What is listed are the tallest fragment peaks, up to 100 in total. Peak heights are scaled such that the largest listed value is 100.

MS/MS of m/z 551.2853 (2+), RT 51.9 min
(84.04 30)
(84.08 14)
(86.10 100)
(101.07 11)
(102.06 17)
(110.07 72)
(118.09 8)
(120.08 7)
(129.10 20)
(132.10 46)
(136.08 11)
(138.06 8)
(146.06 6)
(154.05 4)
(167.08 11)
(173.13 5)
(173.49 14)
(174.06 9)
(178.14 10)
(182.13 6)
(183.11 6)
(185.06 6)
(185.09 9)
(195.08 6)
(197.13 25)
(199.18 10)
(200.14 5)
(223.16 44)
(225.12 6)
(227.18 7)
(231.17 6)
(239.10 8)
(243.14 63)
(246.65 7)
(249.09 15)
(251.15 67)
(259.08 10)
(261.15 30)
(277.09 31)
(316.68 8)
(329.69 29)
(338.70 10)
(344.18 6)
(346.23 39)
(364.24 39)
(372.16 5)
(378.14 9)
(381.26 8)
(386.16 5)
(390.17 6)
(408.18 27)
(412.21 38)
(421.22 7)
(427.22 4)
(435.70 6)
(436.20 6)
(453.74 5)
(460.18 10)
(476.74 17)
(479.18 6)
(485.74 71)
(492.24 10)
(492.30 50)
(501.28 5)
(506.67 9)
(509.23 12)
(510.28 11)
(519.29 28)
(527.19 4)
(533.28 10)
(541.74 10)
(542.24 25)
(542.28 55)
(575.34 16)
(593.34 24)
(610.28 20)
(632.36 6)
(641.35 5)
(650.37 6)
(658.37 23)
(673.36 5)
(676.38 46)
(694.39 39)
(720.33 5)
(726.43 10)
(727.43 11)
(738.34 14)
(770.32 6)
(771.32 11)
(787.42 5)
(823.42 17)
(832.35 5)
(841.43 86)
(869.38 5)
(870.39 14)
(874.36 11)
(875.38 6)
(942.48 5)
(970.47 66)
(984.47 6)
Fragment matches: 132.10 is y1; 261.15 is y2; 408.18 is y3; 509.23 is y4; 251.15 is b2; 593.34 is b6; 694.39 is b7; 841.43 is b8; 421.22 is b8²⁺; 970.47 is b9; 485.74 is b9²⁺; 243.14 is y2-H2O; 344.18 is y3-CH4SO; 390.17 is y3-H2O; 787.42 is y8-CH4SO; 575.34 is b6-H2O; 676.38 is b7-H2O; 338.70 is b7-H2O²⁺; 823.42 is b8-H2O; 412.21 is b8-H2O²⁺; 476.74 is b9-H2O²⁺; 223.16 is a2; 942.48 is a9; 519.29 is p-CH4SO²⁺; 542.28 is p-H2O²⁺; 249.09 is TM(ox) internal; 259.08 is M(ox)E-H2O internal; 277.09 is M(ox)E internal; 378.14 is TM(ox)E internal; 84.04 is imm(E-H2O); 86.10 is imm(L/I); 102.06 is imm(E); 110.07 is imm(H)
Top candidate: HLSAIATM(ox)EL
Estimated probability: 99%
PTMs: oxidation on M8; Chemical formula: C47H80N12O16S; Intensity explained: 61%; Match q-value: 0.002; Precursor neutral mass: 1100.556 Da; Stretches of unproven order: H1-L2, S3-A6

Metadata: The biological source of the sample is Homo sapiens. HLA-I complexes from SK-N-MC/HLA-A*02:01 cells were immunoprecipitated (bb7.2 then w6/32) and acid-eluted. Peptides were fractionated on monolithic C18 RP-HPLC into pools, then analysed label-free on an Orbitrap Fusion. Experimental condition: run type: fraction series; strain: SK-N-MC expressing HLA-A*02:01; material: cells; health: Ewing sarcoma; treatment: interferon gamma; dose: 100 IU/mL; time: 24 h; extract: HLA class I peptides (bb7.2 immunoprecipitation); fraction: 2. These peptides were analyzed without prior protease digestion. Precursors were fragmented using HCD; instrument: Orbitrap Fusion.